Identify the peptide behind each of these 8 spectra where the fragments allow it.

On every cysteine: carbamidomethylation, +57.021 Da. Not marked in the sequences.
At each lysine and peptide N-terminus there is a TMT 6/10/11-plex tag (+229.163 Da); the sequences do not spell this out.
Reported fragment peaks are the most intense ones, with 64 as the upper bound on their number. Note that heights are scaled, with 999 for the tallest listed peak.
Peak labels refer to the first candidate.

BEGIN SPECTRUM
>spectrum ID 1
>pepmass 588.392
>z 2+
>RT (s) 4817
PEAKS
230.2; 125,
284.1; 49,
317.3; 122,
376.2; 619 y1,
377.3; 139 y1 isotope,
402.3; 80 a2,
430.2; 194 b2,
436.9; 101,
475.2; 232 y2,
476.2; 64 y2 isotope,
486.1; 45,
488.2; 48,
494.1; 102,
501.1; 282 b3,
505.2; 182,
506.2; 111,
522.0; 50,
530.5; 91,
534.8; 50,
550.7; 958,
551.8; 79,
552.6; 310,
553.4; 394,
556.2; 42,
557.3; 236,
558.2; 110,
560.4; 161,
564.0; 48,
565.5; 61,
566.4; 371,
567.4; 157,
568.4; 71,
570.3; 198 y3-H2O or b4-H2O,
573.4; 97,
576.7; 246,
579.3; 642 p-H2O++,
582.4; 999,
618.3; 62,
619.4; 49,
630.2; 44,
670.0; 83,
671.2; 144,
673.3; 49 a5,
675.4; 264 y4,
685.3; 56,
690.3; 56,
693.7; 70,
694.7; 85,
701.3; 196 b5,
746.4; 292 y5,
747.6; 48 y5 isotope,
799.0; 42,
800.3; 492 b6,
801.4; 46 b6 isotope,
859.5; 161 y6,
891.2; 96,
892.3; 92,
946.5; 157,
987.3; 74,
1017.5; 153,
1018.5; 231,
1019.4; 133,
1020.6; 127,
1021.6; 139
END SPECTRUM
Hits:
1) SIASLVK (confidence 50%)

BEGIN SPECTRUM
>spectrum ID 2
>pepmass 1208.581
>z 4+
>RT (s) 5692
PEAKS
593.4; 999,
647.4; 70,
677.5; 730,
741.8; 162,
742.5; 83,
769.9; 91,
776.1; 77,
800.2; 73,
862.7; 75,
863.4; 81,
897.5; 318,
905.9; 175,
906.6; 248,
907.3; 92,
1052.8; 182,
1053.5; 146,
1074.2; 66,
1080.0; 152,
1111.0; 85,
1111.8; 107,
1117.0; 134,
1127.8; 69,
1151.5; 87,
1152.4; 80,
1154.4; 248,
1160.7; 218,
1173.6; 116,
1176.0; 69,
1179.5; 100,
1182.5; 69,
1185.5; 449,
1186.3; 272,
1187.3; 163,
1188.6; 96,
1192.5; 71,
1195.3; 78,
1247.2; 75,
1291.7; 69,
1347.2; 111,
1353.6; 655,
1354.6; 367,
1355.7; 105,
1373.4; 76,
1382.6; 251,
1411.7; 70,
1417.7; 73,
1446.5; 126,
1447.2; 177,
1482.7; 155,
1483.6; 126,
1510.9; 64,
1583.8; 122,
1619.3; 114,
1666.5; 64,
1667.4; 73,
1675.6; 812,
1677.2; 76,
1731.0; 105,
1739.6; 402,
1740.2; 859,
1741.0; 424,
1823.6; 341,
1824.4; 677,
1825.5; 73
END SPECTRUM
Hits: none found

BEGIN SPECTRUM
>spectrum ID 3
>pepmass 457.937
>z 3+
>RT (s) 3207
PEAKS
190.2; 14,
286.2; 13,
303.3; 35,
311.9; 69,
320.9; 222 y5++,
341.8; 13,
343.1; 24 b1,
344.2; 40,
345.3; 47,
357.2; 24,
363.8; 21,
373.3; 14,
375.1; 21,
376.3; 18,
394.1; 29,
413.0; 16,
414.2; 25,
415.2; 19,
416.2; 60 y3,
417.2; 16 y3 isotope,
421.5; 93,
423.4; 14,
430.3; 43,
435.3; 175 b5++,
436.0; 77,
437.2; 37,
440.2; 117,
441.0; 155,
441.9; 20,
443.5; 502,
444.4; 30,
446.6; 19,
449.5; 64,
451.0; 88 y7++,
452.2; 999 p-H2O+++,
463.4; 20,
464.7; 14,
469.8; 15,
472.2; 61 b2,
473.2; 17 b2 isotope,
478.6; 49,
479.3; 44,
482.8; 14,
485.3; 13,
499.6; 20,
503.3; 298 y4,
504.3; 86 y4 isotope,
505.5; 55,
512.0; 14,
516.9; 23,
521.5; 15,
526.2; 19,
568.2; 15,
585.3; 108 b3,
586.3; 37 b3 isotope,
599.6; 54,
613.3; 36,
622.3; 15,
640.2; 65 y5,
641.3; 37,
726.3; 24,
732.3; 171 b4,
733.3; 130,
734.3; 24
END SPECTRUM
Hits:
1) LELFHSIQR (confidence 95%)
Chemical formula: C60[13C]4H103N16[15N]O16

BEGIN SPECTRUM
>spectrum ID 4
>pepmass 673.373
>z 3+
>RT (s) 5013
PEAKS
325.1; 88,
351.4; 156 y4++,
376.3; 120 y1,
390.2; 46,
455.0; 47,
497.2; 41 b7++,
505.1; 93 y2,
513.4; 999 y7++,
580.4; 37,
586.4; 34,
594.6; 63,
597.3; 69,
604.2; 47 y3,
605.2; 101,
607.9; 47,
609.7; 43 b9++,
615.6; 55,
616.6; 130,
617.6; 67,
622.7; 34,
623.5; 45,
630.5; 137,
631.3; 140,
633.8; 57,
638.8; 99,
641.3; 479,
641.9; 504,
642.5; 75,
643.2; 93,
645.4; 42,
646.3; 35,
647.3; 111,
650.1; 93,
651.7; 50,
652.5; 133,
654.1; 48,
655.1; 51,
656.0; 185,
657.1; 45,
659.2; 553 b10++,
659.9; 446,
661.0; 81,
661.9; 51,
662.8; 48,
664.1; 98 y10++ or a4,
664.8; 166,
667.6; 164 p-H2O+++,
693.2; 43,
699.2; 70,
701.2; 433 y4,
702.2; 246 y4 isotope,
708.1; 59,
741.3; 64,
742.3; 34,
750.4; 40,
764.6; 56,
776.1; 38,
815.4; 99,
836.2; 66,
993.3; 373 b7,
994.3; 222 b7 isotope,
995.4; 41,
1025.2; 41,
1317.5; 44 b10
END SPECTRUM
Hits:
1) FAEDMGIPQVPVEK (confidence 80%)

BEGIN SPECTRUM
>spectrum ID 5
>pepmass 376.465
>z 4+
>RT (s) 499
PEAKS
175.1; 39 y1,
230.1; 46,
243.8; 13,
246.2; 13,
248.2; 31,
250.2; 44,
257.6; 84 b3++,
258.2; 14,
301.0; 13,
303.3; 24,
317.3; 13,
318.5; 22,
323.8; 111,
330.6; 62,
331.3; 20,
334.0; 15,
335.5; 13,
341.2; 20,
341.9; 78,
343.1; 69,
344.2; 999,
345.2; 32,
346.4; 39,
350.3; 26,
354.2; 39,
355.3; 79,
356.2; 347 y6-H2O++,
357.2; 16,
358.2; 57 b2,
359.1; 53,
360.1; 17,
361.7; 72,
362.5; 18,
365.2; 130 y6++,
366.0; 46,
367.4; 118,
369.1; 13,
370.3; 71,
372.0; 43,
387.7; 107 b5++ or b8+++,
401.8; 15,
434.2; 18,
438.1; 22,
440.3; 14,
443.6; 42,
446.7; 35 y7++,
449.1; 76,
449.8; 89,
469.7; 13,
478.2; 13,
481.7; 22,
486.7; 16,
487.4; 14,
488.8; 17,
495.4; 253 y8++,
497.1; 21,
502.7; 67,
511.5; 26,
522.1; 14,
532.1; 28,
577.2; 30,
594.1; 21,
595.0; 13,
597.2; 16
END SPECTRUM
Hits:
1) AGRPYTERPAR (confidence 98%)
Chemical formula: C62[13C]4H108N21[15N]O18

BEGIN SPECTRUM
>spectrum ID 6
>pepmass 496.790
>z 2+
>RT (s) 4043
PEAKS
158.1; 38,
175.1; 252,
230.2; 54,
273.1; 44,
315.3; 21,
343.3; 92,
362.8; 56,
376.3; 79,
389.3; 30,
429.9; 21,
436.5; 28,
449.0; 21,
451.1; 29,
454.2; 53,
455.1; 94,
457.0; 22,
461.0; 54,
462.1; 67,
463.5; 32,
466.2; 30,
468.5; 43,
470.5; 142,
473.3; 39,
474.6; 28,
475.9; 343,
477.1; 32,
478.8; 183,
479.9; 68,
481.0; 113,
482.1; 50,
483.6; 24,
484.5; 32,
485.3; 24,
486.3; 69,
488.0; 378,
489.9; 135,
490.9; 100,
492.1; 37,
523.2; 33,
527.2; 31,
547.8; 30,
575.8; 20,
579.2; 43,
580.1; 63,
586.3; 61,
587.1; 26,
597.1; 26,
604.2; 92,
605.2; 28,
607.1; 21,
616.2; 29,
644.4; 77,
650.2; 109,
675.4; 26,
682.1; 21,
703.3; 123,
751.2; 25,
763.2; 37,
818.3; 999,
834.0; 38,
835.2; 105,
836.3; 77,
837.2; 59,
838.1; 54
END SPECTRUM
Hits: no confident match

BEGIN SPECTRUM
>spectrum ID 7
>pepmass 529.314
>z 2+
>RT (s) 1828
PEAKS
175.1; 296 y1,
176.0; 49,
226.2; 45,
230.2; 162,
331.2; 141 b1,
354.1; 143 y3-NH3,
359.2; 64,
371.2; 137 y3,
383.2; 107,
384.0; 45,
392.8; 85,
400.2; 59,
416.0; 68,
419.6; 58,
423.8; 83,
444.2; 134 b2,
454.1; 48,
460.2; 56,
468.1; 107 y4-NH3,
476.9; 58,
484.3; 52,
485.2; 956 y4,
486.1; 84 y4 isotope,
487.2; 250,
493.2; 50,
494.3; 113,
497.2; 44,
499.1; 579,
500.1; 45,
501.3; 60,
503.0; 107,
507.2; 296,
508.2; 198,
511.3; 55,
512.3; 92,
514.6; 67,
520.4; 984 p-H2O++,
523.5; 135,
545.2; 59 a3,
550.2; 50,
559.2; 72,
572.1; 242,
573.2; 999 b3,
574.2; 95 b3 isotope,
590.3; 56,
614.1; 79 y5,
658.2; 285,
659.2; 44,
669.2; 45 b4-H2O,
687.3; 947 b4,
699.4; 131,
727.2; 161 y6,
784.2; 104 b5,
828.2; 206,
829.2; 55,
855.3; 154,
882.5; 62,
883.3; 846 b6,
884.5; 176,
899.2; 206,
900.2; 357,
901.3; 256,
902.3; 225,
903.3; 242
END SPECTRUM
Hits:
1) TLENPVR (confidence 85%)
Chemical formula: C43[13C]4H81N12[15N]O14

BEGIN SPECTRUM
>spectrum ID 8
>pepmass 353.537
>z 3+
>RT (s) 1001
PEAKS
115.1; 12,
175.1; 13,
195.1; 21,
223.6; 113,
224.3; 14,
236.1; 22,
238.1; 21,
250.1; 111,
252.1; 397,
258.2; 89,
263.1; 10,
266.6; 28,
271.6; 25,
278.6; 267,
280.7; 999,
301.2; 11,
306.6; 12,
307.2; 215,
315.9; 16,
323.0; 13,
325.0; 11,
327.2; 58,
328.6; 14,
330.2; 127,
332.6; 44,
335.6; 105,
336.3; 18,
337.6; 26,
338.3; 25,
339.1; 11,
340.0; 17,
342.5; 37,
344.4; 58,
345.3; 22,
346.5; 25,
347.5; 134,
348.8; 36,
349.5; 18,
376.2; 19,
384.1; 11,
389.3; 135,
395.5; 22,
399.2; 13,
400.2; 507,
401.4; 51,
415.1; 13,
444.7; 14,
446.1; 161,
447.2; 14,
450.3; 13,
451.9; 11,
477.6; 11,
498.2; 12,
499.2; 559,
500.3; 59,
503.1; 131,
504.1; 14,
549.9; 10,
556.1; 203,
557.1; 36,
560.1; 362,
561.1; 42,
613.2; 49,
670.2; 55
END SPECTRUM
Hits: no confident match

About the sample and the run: Taxonomy: Mus musculus. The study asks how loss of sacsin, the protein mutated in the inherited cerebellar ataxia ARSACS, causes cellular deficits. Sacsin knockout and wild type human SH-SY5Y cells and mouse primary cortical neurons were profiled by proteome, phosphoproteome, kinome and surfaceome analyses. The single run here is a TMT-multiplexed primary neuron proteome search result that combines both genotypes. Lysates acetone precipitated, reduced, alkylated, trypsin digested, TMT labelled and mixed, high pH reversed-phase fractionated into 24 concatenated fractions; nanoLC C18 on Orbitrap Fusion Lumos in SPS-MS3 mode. Proteins were subjected to digestion with trypsin. Fragmented by CID. Fragment masses are of low resolution, good to about 0.5 m/z.